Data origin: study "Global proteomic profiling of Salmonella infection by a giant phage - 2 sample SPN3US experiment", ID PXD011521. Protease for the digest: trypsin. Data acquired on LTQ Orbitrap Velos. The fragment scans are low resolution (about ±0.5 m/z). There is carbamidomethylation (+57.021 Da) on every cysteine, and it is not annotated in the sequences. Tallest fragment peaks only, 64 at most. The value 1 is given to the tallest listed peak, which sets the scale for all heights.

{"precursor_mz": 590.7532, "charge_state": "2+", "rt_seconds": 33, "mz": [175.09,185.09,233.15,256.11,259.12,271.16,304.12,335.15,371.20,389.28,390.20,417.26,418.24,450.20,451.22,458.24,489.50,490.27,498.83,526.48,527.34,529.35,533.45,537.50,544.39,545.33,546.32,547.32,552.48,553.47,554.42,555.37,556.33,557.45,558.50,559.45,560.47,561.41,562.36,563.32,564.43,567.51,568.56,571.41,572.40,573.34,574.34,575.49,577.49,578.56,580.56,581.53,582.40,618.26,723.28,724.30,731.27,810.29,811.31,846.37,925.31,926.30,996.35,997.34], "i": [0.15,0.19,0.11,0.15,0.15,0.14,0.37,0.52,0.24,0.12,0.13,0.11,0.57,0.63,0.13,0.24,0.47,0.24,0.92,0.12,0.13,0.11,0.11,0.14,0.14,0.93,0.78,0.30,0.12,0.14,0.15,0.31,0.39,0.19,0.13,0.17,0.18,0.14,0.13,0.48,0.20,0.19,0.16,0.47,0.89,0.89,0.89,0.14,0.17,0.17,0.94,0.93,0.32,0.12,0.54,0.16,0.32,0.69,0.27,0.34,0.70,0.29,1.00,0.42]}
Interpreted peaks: y1 at 175.09 | b2 at 185.09 | b3 at 256.11 | y2 at 335.15 | b4 at 371.20 | y3 at 450.20 | y3 isotope at 451.22 | b5 at 458.24 | y8++ at 498.83 | y9++ at 555.37 | y4 at 563.32 | y4 isotope at 564.43 | b6 at 618.26 | y5 at 723.28 | y5 isotope at 724.30 | b7 at 731.27 | y6 at 810.29 | y6 isotope at 811.31 | b8 at 846.37 | y7 at 925.31 | y7 isotope at 926.30 | y8 at 996.35 | y8 isotope at 997.34
Rank 1: ALADSCIDCR - 99%
Modified residues: only the fixed ones
Precursor error: -8.0 ppm
Share of listed intensity explained: 41%
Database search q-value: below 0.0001
Measured neutral mass: 1179.492 Da
Order taken from the database: none